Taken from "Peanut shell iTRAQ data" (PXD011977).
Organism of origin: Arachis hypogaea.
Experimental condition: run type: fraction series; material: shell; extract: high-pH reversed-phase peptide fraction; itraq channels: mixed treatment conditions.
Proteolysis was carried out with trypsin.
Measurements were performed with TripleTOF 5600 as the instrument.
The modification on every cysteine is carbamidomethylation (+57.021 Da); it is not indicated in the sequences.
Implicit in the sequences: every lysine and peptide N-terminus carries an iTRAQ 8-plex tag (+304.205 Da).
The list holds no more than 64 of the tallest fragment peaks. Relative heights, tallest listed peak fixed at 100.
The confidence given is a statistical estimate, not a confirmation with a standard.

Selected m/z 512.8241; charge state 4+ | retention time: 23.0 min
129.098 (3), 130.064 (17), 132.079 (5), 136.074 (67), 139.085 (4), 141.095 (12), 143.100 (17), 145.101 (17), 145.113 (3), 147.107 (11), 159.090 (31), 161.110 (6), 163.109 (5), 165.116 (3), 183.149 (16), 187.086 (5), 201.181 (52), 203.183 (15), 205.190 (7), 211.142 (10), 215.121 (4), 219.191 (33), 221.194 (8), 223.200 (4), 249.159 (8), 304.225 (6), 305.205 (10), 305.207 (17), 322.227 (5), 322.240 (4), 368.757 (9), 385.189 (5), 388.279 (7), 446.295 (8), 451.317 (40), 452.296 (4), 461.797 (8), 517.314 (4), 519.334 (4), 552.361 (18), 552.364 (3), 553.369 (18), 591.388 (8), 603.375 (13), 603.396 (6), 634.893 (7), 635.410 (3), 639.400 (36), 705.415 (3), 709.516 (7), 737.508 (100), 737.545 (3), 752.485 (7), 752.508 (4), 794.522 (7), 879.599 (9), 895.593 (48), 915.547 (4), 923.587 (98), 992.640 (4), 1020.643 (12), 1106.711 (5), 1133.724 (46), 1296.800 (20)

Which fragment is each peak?
- 451.32: y1
- 552.36: y2
- 639.40: y3
- 752.49: y4
- 915.55: y5
- 737.51: b1
- 923.59: b2
- 1020.64: b3
- 1133.72: b4
- 1296.80: b5
- 709.52: a1
- 895.59: a2
- 992.64: a3
- 183.15: internal PL-CO
- 211.14: internal PL
- 136.07: immonium Y
- 159.09: immonium W

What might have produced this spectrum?
KWPLYLSTK
Reliability: secure, 99%

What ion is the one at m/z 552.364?
The identity of the m/z 552.364 peak is y2: the last 2 residues (TK), charge 1+.

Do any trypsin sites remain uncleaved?
Yes: after K1 (1 in all).